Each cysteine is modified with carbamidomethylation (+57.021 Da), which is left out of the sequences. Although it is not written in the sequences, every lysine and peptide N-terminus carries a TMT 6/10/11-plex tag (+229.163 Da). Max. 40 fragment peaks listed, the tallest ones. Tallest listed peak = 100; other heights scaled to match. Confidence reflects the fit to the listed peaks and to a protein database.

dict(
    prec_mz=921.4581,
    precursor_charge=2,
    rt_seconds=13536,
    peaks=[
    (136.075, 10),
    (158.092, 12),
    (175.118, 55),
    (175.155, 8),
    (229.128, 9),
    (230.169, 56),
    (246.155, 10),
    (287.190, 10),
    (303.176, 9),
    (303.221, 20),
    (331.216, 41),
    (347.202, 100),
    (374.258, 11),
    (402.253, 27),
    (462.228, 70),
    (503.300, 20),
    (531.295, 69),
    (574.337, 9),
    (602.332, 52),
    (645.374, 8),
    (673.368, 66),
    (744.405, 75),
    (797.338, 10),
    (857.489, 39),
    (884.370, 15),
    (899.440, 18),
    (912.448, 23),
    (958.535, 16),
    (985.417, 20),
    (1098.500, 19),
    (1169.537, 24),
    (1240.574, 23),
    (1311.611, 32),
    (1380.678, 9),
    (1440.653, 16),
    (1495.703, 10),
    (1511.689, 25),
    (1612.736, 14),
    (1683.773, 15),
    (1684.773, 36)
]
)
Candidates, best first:
* TAEAAALTSGYDDTAR (prob. 0.99)
Modified residues: only the fixed ones
Matched intensity: 90%
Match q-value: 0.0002
Precursor neutral mass: 1840.902 Da
Residues whose order the peaks leave open: G10-D12
Marked peaks: 136.08: imm. Y | 158.09: y1-NH3 | 175.12: y1 | 229.13: y2-NH3 | 230.17: cleaved tag | 246.16: y2 | 303.22: a1 | 331.22: b1 | 347.20: y3 | 374.26: a2 | 402.25: b2 | 462.23: y4 | 503.30: a3 | 531.30: b3 | 574.34: a4 | 602.33: b4 | 645.37: a5 | 673.37: b5 | 744.41: b6 | 797.34: y7 | 857.49: b7 | 884.37: y8 | 912.45: p-H2O++ | 958.54: b8 | 985.42: y9 | 1098.50: y10 | 1169.54: y11 | 1240.57: y12 | 1311.61: y13 | 1380.68: b12 | 1440.65: y14 | 1495.70: b13 | 1511.69: y15

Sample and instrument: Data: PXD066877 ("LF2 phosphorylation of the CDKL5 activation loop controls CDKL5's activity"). Organism: Chlamydomonas reinhardtii. Flagella proteins separated by SDS-PAGE, in-gel trypsin digestion, TMT 6-plex labelling, high-pH reversed-phase fractionation (8 fractions) or Fe-NTA phosphopeptide enrichment; nanoLC C18 on Q Exactive Plus or Orbitrap Fusion. Sample conditions: method: TMT 6-plex, Q Exactive Plus. Enzyme: trypsin. Fragmentation was done with HCD.